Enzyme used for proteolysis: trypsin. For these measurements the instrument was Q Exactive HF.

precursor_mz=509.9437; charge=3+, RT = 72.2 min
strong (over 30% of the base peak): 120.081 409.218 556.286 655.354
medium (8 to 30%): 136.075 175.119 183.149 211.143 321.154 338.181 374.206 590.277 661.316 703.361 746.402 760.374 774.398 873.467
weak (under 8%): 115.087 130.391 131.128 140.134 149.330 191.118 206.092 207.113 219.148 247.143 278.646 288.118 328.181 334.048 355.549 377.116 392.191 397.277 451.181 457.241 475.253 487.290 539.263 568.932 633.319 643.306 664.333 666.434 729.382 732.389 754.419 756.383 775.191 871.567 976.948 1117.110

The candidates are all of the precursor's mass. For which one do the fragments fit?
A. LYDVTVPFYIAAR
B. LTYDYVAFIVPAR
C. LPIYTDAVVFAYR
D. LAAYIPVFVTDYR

The peptide is LPIYTDAVVFAYR (C). Matched b and y ions stand at 1 for A, 1 for B, 13 for C and 2 for D.

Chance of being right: 99%
Ions assigned: 175.119 -> y1, 338.181 -> y2, 409.218 -> y3, 556.286 -> y4, 278.646 -> y4^2+, 655.354 -> y5, 328.181 -> y5^2+, 754.419 -> y6, 211.143 -> b2, 487.290 -> b4, 703.361 -> b6, 774.398 -> b7, 873.467 -> b8, 321.154 -> y2-NH3, 392.191 -> y3-NH3, 539.263 -> y4-NH3, 756.383 -> b7-H2O, 183.149 -> a2, 746.402 -> a7, 219.148 -> internal-VF-CO, 247.143 -> internal-VF, 288.118 -> internal-TDA, 374.206 -> internal-PIY, 451.181 -> internal-YTDA, 475.253 -> internal-PIYT, 590.277 -> internal-PIYTD, 661.316 -> internal-PIYTDA, 120.081 -> immonium F, 136.075 -> immonium Y